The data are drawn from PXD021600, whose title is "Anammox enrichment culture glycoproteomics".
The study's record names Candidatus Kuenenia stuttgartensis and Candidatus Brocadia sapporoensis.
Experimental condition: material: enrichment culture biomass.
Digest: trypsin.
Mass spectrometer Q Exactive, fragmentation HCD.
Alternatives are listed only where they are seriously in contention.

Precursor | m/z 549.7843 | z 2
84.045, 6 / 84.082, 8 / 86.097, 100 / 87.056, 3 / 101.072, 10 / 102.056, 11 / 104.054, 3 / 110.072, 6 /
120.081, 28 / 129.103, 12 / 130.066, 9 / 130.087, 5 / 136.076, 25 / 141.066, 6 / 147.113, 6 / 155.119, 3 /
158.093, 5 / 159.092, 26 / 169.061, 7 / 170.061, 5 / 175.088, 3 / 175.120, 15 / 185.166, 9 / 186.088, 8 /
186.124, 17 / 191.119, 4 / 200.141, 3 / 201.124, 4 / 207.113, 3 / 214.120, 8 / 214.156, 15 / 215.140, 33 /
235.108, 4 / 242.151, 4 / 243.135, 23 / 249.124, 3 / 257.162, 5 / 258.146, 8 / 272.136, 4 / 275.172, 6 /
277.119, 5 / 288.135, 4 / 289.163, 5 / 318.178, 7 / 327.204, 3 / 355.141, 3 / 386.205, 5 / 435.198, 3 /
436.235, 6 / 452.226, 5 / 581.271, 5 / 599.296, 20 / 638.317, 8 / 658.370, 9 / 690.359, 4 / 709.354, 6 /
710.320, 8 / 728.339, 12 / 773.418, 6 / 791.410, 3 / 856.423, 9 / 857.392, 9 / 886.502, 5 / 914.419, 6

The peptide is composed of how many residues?
9 residues long.

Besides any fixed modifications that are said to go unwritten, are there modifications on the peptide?
None.

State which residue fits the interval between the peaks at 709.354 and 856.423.
Spacing 147.069 -> phenylalanine (F), residue mass 147.068.

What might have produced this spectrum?
IEFASFEQK
Posterior probability: 0.90

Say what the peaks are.
86.097 [imm. L/I] | 215.140 [a2] | 120.081 [imm. F] | 243.135 [b2] | 129.103 [y1-H2O] | 102.056 [imm. E] | 101.072 [imm. Q] | 856.423 [y7] | 84.082 [imm. K-NH3] | 258.146 [y2-NH3] | 638.317 [y5] | 84.045 [imm. E-H2O] | 275.172 [y2] | 147.113 [y1] | 709.354 [y6] | 386.205 [y3-H2O] | 257.162 [y2-H2O] | 130.087 [y1-NH3]

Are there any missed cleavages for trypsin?
No site was missed.

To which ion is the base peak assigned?
The peak at m/z 86.097 is the ion imm. L/I, which here means the immonium ion of leucine or isoleucine.

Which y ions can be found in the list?
y1, y2, y5, y6 and y7.

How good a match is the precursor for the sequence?
Calculation gives m/z 549.7769, hence an error of +13.4 ppm.